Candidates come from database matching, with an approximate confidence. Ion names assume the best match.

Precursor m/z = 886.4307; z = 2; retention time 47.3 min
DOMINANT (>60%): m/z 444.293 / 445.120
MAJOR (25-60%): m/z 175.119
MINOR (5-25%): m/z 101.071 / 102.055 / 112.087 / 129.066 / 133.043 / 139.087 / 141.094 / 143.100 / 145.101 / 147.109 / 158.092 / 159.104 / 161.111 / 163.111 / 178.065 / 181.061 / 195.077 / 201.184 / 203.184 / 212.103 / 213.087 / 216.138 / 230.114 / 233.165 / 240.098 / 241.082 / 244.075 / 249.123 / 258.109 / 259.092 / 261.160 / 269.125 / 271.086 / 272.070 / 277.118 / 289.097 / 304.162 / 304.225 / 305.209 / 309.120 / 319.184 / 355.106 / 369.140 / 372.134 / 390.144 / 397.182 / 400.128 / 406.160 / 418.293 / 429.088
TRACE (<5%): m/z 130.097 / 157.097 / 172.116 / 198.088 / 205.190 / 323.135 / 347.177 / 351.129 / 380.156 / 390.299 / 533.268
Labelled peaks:
- 175.119: y1 +R
- 304.162: y2 +E
- 533.268: y4 +TQ
- 418.293: b1 +[iTRAQ8plex]-I
- 158.092: y1-NH3
- 390.299: a1
- 101.071: imm. Q
- 102.055: imm. E
- 112.087: imm. R-NH3
- 133.043: imm. C(cam)
- 305.209: intact tag
First choice: [iTRAQ8plex]-IFEEQC[Carbamidomethyl]QTQER
Assignment confidence: 90%
Mods: an iTRAQ 8-plex tag on the N-terminus and carbamidomethylation on C6; Formula: C67[13C]7H118N21[15N]O26S; Monoisotopic mass: 1770.8514 Da; Mass error: -2.5 ppm; Share of listed intensity explained: 16%

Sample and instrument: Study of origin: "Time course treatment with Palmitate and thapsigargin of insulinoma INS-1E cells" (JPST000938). Source species: Rattus rattus. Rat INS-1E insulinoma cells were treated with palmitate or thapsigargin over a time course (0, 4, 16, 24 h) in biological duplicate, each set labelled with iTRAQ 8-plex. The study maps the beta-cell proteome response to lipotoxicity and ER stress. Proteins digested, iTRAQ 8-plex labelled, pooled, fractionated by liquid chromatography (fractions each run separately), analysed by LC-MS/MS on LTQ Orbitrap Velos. Recorded for this sample: material: INS-1E insulinoma cells; strain: INS-1E. The protein sample was treated with trypsin for digestion. The fragmentation method was HCD, and the measurements were made on LTQ Orbitrap Velos.